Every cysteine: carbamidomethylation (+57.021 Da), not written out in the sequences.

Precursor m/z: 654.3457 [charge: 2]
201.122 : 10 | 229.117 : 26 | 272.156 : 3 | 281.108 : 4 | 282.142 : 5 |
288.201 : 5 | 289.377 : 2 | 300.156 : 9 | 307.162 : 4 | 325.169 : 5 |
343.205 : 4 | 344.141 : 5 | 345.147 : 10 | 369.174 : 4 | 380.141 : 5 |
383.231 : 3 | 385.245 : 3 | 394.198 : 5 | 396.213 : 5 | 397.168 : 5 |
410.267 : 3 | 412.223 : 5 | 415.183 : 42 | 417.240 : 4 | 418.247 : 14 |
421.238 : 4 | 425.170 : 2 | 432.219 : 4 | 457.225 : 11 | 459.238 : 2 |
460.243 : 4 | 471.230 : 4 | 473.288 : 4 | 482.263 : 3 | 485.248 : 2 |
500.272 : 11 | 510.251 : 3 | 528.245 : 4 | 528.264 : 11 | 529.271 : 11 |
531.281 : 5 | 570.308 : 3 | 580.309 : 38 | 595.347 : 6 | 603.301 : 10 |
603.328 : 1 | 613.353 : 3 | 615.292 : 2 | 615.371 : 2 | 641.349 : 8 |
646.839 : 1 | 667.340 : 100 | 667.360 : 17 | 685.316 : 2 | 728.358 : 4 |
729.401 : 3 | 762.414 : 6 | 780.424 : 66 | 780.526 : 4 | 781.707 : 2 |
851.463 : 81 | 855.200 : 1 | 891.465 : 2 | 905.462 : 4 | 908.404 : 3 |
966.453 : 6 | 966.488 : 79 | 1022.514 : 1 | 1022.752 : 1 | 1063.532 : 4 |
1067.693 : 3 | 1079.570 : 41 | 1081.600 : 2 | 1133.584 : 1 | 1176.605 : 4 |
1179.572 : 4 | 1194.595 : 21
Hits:
1. IDLDALSYELR (confidence 0.99)
Mods: none
Error: -0.0 ppm
Matched intensity: 73%
Organism: Flavobacterium johnsoniae
Measured neutral mass: 1306.677 Da
Stretches of unproven order: L10-R11
Interpreted peaks:
201.122 → a2
229.117 → b2
288.201 → y2
300.156 → internal LDA
325.169 → y5-H2O²⁺
380.141 → internal SYE
415.183 → internal DLDA
417.240 → y3
457.225 → b4
500.272 → a5
510.251 → b5-H2O
528.264 → b5
531.281 → y9-H2O²⁺
580.309 → y4
613.353 → a6
641.349 → b6
667.340 → y5
762.414 → y6-H2O
780.424 → y6
851.463 → y7
966.488 → y8
1079.570 → y9
1194.595 → y10

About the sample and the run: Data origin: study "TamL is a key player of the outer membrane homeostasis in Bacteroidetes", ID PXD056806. Sample source (organism): Flavobacterium johnsoniae. Sample details: medium: CYE medium. Proteins were digested with trypsin. Mass spectrometer used: timsTOF Pro.